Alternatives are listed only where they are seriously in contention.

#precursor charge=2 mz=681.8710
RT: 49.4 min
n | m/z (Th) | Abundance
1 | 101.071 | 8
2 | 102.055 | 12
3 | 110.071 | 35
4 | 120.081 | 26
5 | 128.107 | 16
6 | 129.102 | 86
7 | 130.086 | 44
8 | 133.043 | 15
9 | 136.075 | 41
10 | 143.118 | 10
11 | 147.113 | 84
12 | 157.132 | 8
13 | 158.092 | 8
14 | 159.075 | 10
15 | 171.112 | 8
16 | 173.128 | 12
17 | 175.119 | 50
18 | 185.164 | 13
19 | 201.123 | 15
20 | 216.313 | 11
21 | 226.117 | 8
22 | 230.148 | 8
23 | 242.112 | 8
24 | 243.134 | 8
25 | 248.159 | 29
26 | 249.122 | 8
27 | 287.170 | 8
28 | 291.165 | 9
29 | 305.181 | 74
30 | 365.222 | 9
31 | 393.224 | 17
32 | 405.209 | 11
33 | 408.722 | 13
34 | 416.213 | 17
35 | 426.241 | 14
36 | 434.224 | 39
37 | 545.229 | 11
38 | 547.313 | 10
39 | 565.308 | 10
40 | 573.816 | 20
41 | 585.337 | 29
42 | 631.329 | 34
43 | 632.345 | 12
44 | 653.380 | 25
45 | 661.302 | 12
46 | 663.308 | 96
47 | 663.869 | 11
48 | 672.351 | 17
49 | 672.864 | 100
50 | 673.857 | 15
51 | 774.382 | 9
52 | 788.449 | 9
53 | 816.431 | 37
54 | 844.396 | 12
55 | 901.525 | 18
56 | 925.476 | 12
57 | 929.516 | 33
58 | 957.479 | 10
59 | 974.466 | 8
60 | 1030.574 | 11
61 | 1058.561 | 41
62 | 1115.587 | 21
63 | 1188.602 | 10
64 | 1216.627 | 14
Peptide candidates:
  (ac)-LNRLNYIEGTK, likely
Observed mass: 1361.727 Da
Annotated peaks: {"y1": 147.113, "y2": 248.159, "y3": 305.181, "y4": 434.224, "y5": 547.313, "b3": 426.241, "b5": 653.380, "b6": 816.431, "b6 2+": 408.722, "b7": 929.516, "b8": 1058.561, "b9": 1115.587, "b10": 1216.627, "y1-H2O": 129.102, "y1-NH3": 130.086, "y2-H2O": 230.148, "y3-H2O": 287.170, "y4-H2O": 416.213, "a1": 128.107, "a7": 901.525, "precursor-H2O 2+": 672.864, "internal-GT": 159.075, "internal-IE": 243.134, "E immonium": 102.055, "Y immonium": 136.075}

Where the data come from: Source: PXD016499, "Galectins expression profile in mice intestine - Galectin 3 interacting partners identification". Source species: Mus musculus. Conditions of this sample: strain: C57BL/6; material: jejunum enterocytes. The sample was digested using trypsin. Precursors were fragmented using HCD.